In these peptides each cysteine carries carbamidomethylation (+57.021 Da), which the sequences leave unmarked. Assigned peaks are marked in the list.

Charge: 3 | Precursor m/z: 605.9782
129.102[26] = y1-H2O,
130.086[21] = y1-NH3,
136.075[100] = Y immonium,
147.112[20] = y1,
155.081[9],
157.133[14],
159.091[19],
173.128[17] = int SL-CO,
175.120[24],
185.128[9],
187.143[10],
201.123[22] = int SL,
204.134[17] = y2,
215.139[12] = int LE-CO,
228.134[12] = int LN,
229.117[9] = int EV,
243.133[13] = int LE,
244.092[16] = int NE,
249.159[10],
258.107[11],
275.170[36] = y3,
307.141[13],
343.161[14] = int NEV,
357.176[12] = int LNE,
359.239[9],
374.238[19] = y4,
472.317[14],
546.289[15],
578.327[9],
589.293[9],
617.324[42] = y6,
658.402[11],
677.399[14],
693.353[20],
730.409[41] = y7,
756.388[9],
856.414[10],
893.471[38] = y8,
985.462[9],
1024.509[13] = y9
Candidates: {"TTSLELFMYLNEVAGK": "confident"}
PTMs: none | Calculated mass: 1814.9124 Da | Mass error: +0.2 ppm | Bonds covered: 8 of 15 | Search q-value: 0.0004 | Source protein: Argininosuccinate synthase (Ass1, P16460) | Location: 245-260 | Species: Mus musculus | Order not fixed by the main ion series: T1-F7, N11-E12
Probable second peptide in the scan: ALEQFLQEYFDGNLK [z=3] - b2 at 185.13 | y5 at 546.29 | b5 at 589.29 | y6 at 693.35 | y7 at 856.41 | y8 at 985.46

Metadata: Source species: Mus musculus. Recorded for this sample: material: whole brain; genotype: wild type (Grb2 fl/fl control). Enzymatic digestion was performed using trypsin. Mass spectrometer: Q Exactive Plus. Fragmentation method: HCD.